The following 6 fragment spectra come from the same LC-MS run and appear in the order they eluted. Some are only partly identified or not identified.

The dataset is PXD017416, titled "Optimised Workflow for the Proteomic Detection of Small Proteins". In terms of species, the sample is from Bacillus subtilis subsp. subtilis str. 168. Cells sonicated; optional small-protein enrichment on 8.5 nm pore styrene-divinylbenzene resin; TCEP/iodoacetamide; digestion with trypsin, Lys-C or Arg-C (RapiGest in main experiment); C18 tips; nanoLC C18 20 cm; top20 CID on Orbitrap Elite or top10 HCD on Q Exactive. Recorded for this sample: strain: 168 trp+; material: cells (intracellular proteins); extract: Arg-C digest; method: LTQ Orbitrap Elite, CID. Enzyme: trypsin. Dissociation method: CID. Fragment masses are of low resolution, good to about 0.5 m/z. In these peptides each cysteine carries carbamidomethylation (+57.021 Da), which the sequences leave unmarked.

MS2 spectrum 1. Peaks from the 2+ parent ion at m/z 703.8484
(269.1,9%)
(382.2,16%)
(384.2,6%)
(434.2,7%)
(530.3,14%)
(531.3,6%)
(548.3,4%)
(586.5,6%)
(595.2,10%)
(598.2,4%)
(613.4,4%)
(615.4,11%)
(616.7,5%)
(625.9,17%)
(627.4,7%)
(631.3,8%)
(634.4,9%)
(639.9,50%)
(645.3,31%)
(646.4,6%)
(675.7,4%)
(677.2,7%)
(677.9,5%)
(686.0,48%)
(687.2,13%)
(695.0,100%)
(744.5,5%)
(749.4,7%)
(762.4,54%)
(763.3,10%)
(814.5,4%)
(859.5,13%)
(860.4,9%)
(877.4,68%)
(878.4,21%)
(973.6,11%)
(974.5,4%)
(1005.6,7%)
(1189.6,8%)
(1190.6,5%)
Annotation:
ion	m/z
y4	434.2
y7	762.4
y8	877.4
y9	1005.6
y12 2+	625.9
b6	530.3
b7	645.3
b10	973.6
b12	1189.6
y7-H2O	744.5
y8-H2O	859.5
b5-H2O	384.2
b7-H2O	627.4
precursor-H2O 2+	695.0
b7 iso1	646.4
y7 iso1	763.3
y8 iso1	878.4
b10 iso1	974.5
b12 iso1	1190.6
First choice: GVGSTKN(deam)GRDSEAK
Confidence: 0.99

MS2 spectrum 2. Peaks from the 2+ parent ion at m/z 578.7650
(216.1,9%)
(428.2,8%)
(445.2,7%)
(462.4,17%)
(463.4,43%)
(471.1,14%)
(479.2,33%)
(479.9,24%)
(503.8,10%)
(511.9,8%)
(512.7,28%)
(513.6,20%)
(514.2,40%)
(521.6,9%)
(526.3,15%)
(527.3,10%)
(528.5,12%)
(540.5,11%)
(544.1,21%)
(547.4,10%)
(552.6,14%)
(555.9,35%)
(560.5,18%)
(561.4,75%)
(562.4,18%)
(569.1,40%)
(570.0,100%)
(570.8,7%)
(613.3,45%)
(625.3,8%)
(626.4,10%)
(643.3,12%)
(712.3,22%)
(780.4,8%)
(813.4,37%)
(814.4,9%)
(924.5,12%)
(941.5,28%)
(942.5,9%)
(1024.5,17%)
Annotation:
ion	m/z
y4	514.2
y5	613.3
y6	712.3
y7	813.4
y8	941.5
y9 2+	528.5
b2	216.1
b4	445.2
b5	544.1
b6	643.3
b7	780.4
b9	1024.5
b9 2+	512.7
y8-NH3	924.5
y8-H2O 2+	462.4
b4-NH3	428.2
b5-H2O	526.3
b6-H2O	625.3
b6-NH3	626.4
precursor-H2O 2+	570.0
y7 iso1	814.4
y8 iso1	942.5
First choice: TNQTVVHEDN
Confidence: 0.99

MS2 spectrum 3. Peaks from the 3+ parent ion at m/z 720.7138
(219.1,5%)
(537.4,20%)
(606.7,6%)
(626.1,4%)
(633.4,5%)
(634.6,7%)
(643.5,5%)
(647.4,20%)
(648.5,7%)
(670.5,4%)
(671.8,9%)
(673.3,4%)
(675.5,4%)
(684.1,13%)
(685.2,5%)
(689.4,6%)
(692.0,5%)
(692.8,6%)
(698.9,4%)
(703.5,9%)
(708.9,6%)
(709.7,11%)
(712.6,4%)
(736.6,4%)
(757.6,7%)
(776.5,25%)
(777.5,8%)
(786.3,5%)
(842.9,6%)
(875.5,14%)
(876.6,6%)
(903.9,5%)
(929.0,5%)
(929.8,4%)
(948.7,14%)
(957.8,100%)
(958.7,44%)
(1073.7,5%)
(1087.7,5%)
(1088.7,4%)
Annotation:
ion	m/z
y7	647.4
y8	776.5
y9	875.5
y11	1073.7
y11 2+	537.4
y15 2+	736.6
y19 2+	929.0
y20 2+	957.8
y21 3+	671.8
b7	689.4
b11	1087.7
b13 2+	643.5
b14 2+	692.8
b15 2+	757.6
y20-H2O 2+	948.7
b14-H2O 2+	684.1
a2	219.1
y7 iso1	648.5
y8 iso1	777.5
y9 iso1	876.6
b11 iso1	1088.7
First choice: FVGGDNVKVGNPTVEGATVTAK
Confidence: 0.90

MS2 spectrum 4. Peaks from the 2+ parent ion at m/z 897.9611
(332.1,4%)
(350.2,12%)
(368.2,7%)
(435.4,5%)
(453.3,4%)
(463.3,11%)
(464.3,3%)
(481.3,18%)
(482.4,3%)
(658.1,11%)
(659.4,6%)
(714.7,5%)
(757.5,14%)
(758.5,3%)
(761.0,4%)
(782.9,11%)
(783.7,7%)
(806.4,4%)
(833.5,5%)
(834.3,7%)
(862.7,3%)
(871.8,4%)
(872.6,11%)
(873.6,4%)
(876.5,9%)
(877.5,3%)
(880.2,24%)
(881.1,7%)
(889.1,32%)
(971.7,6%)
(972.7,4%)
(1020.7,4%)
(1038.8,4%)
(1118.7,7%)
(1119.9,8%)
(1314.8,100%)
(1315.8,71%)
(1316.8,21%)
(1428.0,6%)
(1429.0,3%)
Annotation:
ion	m/z
y7	757.5
y8	872.6
y9	971.7
y10	1118.7
y12	1314.8
y12 2+	658.1
y13	1428.0
y13 2+	714.7
y15 2+	833.5
b3	368.2
b4	481.3
b9	1038.8
b3-H2O	350.2
b4-H2O	463.3
b6-H2O	659.4
b7-H2O	806.4
b9-H2O	1020.7
b10-H2O	1119.9
a4	453.3
precursor-H2O 2+	889.1
b4-H2O iso1	464.3
b4 iso1	482.4
y7 iso1	758.5
y8 iso1	873.6
y9 iso1	972.7
y12 iso1	1315.8
y13 iso1	1429.0
First choice: ETHLPVFVDVTHSTGR
Confidence: 0.99

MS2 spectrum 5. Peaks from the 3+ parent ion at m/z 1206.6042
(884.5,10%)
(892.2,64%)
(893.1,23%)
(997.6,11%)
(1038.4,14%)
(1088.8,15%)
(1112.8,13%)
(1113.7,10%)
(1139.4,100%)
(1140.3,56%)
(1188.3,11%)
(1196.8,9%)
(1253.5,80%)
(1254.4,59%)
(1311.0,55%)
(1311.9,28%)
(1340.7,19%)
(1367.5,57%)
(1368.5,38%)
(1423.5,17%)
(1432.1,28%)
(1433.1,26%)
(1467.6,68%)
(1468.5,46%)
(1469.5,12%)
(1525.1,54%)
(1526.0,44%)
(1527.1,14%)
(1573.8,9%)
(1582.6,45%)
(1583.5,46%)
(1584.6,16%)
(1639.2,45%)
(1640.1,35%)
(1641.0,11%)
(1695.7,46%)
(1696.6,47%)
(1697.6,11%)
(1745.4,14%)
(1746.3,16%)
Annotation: no ion series assigned
First choice: no peptide assigned

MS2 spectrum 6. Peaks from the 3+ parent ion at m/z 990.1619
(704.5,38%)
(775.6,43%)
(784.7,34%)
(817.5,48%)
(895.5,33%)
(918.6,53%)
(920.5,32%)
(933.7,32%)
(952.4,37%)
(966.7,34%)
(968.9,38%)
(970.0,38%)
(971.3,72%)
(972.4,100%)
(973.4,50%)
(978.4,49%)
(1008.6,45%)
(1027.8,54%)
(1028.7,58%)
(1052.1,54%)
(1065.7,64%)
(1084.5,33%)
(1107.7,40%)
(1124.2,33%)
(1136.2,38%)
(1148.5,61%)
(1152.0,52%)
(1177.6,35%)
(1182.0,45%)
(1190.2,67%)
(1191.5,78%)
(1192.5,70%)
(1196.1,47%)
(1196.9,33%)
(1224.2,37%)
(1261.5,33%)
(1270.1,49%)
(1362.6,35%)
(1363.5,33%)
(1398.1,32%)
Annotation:
ion	m/z
y6	704.5
y7	817.5
y8	918.6
y9	1065.7
y17 2+	971.3
y18 2+	1027.8
y19 2+	1084.5
y21 2+	1148.5
y24 2+	1270.1
b11	1028.7
b27 2+	1398.1
First choice: N(deam)EADGVSGAIIGKALYTNQFTLSEALER
Confidence: 0.55
Lower-ranked matches: NEADGVSGAIIGKALYTNQ(deam)FTLSEALER, probability 0.15
Same sequence; the site is what is uncertain.